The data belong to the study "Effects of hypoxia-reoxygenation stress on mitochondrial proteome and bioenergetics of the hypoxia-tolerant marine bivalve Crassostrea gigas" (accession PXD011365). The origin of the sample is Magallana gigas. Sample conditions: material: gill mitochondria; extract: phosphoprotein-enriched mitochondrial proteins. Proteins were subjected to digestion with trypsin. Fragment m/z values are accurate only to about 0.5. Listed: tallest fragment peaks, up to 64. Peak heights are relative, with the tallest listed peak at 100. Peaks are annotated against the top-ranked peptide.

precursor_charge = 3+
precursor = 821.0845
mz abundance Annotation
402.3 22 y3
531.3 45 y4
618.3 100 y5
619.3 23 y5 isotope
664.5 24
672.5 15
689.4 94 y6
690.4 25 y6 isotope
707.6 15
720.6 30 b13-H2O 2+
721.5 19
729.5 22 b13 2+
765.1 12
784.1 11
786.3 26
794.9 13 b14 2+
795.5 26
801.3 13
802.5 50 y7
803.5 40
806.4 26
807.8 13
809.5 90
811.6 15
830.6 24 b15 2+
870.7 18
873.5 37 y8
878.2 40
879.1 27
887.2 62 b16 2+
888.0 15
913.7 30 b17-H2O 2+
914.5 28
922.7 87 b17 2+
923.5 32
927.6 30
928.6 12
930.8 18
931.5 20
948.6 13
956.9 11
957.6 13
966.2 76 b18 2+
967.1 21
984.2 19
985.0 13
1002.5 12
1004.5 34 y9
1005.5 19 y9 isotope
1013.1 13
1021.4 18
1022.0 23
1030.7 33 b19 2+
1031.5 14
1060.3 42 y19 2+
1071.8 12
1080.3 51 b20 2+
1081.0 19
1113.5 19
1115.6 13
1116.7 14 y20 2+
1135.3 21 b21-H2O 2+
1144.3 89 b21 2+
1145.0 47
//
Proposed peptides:
1) QTLPEADKEFNAIMALASEVQR, near certain
Modified residues: none
Formula: C106H173N29O36S
Bond coverage: 11 of 21
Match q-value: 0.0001
Protein's organism: Magallana gigas
Measured neutral mass: 2460.232 Da
Order taken from the database: Q1-T2, P4-I13